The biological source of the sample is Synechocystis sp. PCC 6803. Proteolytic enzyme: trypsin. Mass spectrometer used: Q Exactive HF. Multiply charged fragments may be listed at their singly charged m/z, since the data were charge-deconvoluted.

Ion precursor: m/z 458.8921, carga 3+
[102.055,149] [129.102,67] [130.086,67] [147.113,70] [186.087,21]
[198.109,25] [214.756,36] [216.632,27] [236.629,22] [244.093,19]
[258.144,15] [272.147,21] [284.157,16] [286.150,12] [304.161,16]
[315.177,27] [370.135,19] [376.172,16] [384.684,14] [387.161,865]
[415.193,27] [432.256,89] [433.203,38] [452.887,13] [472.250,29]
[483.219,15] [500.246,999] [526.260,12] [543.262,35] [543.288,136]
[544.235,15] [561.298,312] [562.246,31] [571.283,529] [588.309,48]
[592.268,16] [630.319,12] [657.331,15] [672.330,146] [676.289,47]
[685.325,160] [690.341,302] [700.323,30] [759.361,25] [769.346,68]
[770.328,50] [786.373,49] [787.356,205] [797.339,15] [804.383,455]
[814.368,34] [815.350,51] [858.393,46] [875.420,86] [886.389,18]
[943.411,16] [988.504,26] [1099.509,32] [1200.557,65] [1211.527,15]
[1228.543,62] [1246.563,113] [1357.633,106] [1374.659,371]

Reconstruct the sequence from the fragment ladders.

Precursor (3+) at m/z 458.8921: neutral mass 1373.654 Da.

The y-ion series, read from the C-terminus, with a start of 19.018 (water plus a proton):
y1 147.113: +128.095 = K
y3 432.256: +285.143 = a gap consistent with E + R, or V + W
y4 561.298: +129.042 = E
y5 690.341: +129.043 = E
y6 804.383: +114.042 = N
y7 875.420: +71.037 = A
y8 988.504: +113.084 = L/I
Interval from the last y ion to the full peptide (MH+): 386.16 = residues not identified by this step

b ions, from the N-terminus, starting at a proton (1.007):
b? 387.161: +386.154 = residues not identified by this step
b? 500.246: +113.085 = L/I
b? 571.283: +71.037 = A
b? 685.325: +114.042 = N
b? 814.368: +129.043 = E
b? 943.411: +129.043 = E
b? 1099.509: +156.098 = R
b? 1228.543: +129.034 = E
Last b ion to MH+ minus water: 128.11 = K

These singly charged ions give only part of the sequence: [386.154]LANEEREK. Mass does not tell L from I, so L stands for either.

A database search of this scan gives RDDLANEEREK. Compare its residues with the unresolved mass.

386.154 Da is RDD, whose residues add up to 386.155.
Calculated mass 1373.654 Da; observed 1373.654 Da.

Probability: 0.99
What each peak is: 102.055 [imm E], 129.102 [y(1)-18], 130.086 [y(1)-17], 147.113 [y(1)], 186.087 [internal AN], 216.632 [y(3)^2+], 244.093 [internal NE], 258.144 [y(2)-18], 272.147 [y(4)-18^2+], 286.150 [internal ER], 370.135 [b(3)-17], 387.161 [b(3)], 415.193 [internal EER], 432.256 [y(3)], 452.887 [p-18^3+], 472.250 [a(4)], 483.219 [b(4)-17], 500.246 [b(4)], 543.262 [y(9)-18^2+], 543.288 [y(4)-18], 544.235 [internal EERE], 561.298 [y(4)], 571.283 [b(5)], 657.331 [a(6)], 672.330 [y(5)-18], 685.325 [b(6)], 690.341 [y(5)], 786.373 [y(6)-18], 787.356 [y(6)-17], 797.339 [b(7)-17], 804.383 [y(6)], 814.368 [b(7)], 858.393 [y(7)-17], 875.420 [y(7)], 943.411 [b(8)], 988.504 [y(8)], 1099.509 [b(9)], 1200.557 [y(10)-18], 1211.527 [b(10)-17], 1228.543 [b(10)], 1374.659 [p]